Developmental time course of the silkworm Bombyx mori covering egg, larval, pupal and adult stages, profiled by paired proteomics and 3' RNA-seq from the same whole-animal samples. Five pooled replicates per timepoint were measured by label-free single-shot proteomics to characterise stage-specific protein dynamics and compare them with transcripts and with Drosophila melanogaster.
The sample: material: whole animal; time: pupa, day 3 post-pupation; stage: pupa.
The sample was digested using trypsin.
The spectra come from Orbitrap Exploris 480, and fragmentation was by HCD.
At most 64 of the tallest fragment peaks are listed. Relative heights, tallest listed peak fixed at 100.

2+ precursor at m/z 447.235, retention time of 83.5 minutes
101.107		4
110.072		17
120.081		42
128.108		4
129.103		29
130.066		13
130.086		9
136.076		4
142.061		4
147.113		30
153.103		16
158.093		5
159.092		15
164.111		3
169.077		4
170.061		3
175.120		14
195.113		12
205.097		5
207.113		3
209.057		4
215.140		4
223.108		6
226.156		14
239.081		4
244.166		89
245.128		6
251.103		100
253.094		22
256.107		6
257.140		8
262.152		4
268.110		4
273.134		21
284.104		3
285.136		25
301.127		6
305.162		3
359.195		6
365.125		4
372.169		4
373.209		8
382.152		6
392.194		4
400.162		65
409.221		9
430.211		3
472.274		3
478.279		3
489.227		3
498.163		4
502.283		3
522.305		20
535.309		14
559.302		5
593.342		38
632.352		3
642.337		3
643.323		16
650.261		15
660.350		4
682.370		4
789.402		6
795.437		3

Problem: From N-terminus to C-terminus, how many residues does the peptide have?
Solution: Number of residues: 7.

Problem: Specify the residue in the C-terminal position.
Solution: R, that is, arginine.

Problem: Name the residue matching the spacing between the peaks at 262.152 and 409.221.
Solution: The observed gap, 147.069, agrees with the residue mass of phenylalanine (F), 147.068.

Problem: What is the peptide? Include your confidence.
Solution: NWALFSR
Certainty: very high, 99%

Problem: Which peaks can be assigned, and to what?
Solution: imm F 120.081; y5 593.342; a2 273.134; y4 522.305; imm W 159.092; y1 175.120; y3 409.221; y2-NH3 245.128; y1-NH3 158.093; y3-NH3 392.194; y2 262.152; b3 372.169; b2-NH3 284.104